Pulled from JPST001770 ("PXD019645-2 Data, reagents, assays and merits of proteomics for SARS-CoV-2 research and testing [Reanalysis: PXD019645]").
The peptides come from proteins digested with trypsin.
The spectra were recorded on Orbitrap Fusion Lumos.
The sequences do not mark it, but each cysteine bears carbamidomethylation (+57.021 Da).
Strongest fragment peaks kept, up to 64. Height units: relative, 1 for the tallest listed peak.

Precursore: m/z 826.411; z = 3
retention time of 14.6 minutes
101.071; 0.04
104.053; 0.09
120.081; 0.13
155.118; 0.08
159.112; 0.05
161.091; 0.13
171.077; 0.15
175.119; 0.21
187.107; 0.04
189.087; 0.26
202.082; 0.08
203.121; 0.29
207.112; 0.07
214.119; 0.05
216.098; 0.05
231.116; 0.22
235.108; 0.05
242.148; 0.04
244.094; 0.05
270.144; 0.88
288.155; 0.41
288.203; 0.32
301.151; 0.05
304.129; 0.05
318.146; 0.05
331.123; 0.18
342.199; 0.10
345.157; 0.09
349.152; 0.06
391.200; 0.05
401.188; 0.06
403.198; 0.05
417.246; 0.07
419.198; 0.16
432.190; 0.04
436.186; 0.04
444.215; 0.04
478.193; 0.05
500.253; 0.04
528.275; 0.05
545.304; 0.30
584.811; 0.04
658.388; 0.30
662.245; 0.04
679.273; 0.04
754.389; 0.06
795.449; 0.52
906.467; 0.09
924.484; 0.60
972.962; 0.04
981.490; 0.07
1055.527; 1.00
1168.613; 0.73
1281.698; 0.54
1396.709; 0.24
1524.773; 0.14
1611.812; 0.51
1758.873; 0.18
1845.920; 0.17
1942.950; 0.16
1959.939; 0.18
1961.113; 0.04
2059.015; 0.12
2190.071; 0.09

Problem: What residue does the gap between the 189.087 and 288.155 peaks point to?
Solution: Difference 99.068, in line with valine (V) (residue mass 99.068).

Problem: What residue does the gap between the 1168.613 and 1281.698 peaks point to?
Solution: The spacing of 113.085 matches leucine or isoleucine (L/I), whose residue mass is 113.084.

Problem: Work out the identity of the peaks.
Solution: 101.07: imm(Q), 104.05: imm(M), 120.08: imm(F), 159.11: internal-SV-CO, 161.09: a2, 171.08: b2-H2O, 175.12: y1, 187.11: internal-SV, 189.09: b2, 202.08: internal-NS, 203.12: internal-VM-CO, 207.11: internal-SF-CO, 214.12: internal-VN, 216.10: internal-SQ, 231.12: internal-VM, 235.11: internal-SF, 242.15: internal-IQ, 244.09: internal-QD, 270.14: b3-H2O, 288.16: b3, 288.20: y2, 301.15: internal-VNS, 318.15: internal-SVM, 331.12: internal-SQD, 345.16: internal-MVN, 349.15: internal-NSF, 391.20: a4, 401.19: b4-H2O, 417.25: y3, 419.20: b4, 432.19: internal-MVNS, 436.19: internal-NSFS, 478.19: internal-FSQD, 500.25: b5-H2O, 528.28: y8 2+, 545.30: y4, 584.81: y9 2+, 658.39: y5, 754.39: y12-NH3 2+, 795.45: y6, 906.47: y7-H2O, 924.48: y7, 1055.53: y8, 1168.61: y9, 1281.70: y10, 1396.71: y11, 1524.77: y12, 1611.81: y13, 1758.87: y14, 1845.92: y15, 1942.95: y16-NH3, 1959.94: y16, 2059.02: y17, 2190.07: y18

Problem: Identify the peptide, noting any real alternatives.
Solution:
#1 TSVMVNSFSQDLLMEHIQEIR | confident

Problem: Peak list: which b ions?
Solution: b2, b3 and b4.

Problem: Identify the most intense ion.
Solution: That peak, m/z 1055.527, is y8: the last 8 residues (MEHIQEIR), charge 1+.

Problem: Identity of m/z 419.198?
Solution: m/z: 419.198 | Ion: b4 | Description: the first 4 residues (TSVM), charge 1+

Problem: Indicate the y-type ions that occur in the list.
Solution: y1, y2, y3, y4, y5, y6, y7, y8, y9, y10, y11, y12, y13, y14, y15, y16, y17 and y18.